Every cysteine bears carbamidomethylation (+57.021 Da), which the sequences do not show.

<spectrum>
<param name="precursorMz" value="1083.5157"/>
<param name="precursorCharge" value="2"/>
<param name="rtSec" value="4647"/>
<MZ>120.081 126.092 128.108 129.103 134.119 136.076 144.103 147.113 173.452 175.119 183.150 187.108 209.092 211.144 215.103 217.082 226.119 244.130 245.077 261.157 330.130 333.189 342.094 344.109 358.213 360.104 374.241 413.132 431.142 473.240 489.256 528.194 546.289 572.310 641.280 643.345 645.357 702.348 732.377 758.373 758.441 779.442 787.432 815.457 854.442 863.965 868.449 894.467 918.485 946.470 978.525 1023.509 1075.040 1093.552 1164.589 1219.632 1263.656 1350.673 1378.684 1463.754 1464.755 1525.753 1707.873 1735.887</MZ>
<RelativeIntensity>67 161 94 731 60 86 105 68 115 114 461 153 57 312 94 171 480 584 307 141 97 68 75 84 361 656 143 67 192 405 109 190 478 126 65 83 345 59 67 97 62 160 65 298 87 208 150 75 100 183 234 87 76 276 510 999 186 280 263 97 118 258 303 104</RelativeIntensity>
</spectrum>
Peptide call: DEDAPIFDVADYGIVGDLNK (high, 99%)
Modifications: none
Molecular formula: C96H144N22O35
Explained intensity: 65%
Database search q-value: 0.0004
Measured neutral mass: 2165.017 Da
Residues the ladder does not order: D1-E2, G16-D17
Peak labels: 120.081 immonium F, 129.103 y1-H2O, 136.076 immonium Y, 147.113 y1, 183.150 int PI-CO, 187.108 int DV-CO, 211.144 int PI, 215.103 int DV, 217.082 a2, 244.130 y2-NH3, 245.077 b2, 261.157 y2, 342.094 b3-H2O, 358.213 int PIF, 360.104 b3, 374.241 y3, 413.132 b4-H2O, 431.142 b4, 473.240 int PIFD, 528.194 b5, 546.289 y5, 572.310 int PIFDV, 641.280 b6, 643.345 int PIFDVA, 645.357 y6, 758.441 y7, 815.457 y8, 868.449 y16++, 978.525 y9, 1093.552 y10, 1164.589 y11, 1263.656 y12, 1378.684 y13, 1525.753 y14, 1735.887 y16

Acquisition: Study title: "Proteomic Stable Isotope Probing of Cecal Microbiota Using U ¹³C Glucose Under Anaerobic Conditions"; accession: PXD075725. The sample: organism: mouse cecal microbiota; treatment: 100% U-13C glucose labelling; medium: deoxygenated M9 medium with 0.3 g/L sodium thioglycolate; setting: anaerobic incubation. The digest was prepared with trypsin. Note that the data were acquired on Orbitrap Fusion Lumos with HCD fragmentation.